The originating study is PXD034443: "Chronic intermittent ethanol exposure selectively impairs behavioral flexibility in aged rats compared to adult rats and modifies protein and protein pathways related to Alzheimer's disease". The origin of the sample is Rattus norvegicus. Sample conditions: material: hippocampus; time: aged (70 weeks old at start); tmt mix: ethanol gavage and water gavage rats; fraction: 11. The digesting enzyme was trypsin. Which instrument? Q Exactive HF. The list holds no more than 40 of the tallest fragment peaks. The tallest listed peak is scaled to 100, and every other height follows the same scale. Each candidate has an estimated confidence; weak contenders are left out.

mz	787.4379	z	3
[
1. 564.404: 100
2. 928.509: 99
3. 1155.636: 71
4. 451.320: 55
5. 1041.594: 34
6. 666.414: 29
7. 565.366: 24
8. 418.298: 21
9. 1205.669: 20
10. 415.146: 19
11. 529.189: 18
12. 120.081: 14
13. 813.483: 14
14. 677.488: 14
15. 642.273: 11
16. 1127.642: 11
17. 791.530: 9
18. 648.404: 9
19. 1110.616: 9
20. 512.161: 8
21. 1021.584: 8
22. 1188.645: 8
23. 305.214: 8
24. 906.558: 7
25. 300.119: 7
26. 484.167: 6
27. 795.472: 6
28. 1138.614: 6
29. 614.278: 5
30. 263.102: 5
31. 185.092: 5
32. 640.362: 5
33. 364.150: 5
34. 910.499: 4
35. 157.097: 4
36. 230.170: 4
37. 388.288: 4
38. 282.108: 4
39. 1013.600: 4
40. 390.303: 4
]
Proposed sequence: [TMTpro]-LFTFDLNPSDDNILK[TMTpro]
Match probability: 99%
Modifications: a TMTpro tag on the N-terminus and a TMTpro tag on K15
Molecular formula: C96[13C]14H172N20[15N]4O32
Theoretical neutral mass: 2359.2921 Da
Error: -0.1 ppm
Bond coverage: 13 of 14
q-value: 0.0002
Observed mass: 2359.292 Da
Residues whose order the peaks leave open: P8-S9
Fragment ions: [(564.404, "y2"), (928.509, "b5"), (1155.636, "b7"), (451.320, "y1"), (1041.594, "b6"), (666.414, "b3"), (565.366, "b2"), (418.298, "b1"), (1205.669, "y8"), (415.146, "int. PSDD"), (529.189, "int. PSDDN"), (120.081, "imm. F"), (813.483, "b4"), (677.488, "y3"), (642.273, "int. PSDDNI"), (1127.642, "a7"), (791.530, "y4"), (648.404, "b3-18"), (1021.584, "y6"), (1188.645, "y8-17"), (305.214, "cleaved tag"), (906.558, "y5"), (300.119, "int. PSD"), (795.472, "b4-18"), (1138.614, "b7-17"), (263.102, "int. FD"), (185.092, "int. PS"), (364.150, "int. TFD"), (910.499, "b5-18"), (157.097, "int. PS-28"), (282.108, "int. PSD-18"), (1013.600, "a6"), (390.303, "a1")]